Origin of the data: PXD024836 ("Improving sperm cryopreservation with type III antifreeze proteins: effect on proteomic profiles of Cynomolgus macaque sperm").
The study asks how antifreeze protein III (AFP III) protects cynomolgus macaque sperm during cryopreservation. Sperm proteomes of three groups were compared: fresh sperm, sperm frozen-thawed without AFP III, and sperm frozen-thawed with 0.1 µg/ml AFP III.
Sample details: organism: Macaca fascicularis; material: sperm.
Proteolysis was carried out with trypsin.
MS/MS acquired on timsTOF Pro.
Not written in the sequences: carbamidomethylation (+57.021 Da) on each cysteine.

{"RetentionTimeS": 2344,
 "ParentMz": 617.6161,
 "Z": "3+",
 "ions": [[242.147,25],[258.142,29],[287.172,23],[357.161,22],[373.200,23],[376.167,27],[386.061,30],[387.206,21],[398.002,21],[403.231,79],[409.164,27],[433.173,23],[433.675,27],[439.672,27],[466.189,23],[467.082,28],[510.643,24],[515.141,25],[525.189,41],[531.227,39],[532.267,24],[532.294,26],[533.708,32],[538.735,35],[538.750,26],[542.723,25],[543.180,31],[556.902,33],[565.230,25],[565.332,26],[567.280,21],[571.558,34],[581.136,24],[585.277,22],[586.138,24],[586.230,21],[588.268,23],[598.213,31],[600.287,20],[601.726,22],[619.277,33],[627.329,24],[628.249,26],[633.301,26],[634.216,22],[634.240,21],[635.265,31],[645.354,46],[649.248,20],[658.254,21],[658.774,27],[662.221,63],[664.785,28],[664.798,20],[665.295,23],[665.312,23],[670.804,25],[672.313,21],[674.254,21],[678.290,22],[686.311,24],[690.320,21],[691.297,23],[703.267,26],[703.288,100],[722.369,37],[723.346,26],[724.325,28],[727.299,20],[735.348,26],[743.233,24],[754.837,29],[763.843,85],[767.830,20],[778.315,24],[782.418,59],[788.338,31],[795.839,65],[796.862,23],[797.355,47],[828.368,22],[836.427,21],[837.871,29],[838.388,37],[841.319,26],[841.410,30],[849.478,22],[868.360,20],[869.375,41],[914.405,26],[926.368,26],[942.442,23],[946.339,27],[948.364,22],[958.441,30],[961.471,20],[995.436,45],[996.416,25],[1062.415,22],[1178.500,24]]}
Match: IFFDDHM[+15.9949]FHIEGAQK 70%; else LFFDDHM[+15.9949]FHIEGAQK 15%
Interpreted peaks, assuming the first: 258.142 -> y2-NH3 | 403.231 -> y4 | 532.267 -> y5 | 538.750 -> y9++ | 627.329 -> y6-H2O | 645.354 -> y6 | 664.798 -> y11++ | 665.295 -> y11++ iso1 | 763.843 -> y13-CH4SO++ | 782.418 -> y7 | 795.839 -> y13++ | 869.375 -> y14++